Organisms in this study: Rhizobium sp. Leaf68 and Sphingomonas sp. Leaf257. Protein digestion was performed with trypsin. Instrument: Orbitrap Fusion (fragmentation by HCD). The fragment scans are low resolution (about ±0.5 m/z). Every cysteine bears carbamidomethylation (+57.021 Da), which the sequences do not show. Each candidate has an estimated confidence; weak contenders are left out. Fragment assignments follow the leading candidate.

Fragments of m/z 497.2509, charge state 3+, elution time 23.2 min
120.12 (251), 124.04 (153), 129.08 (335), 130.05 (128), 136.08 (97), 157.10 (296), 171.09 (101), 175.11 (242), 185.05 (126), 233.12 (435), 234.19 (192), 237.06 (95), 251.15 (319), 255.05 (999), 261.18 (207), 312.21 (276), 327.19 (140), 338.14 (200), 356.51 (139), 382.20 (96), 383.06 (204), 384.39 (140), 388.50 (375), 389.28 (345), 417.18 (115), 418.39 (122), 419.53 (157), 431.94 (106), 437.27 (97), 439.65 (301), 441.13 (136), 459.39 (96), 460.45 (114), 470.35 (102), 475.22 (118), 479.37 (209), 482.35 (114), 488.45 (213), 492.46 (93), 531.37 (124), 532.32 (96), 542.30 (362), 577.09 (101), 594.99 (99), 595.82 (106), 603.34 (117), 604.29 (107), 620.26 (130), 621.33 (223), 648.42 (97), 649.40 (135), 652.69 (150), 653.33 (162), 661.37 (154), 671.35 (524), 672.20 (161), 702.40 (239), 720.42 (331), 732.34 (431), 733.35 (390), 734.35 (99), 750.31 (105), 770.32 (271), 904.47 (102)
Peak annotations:
- 175.11: y1
- 312.21: y2
- 441.13: y3
- 542.30: y4
- 671.35: y5
- 770.32: y6
- 577.09: y10^2
- 620.26: y11^2
- 251.15: b2
- 338.14: b3
- 621.33: b6
- 720.42: b7
- 439.65: b12^3
- 653.33: y5-H2O
- 603.34: b6-H2O
- 702.40: b7-H2O
- 672.20: y5 isotope
Candidate peptides: {"LHSPGEVVETEHR": "high"}
Chemical formula: C63H100N20O22; Calculated mass: 1488.7321 Da; Precursor error: -0.8 ppm; Observed mass: 1488.731 Da; Stretches of unproven order: L1-H2, P4-E6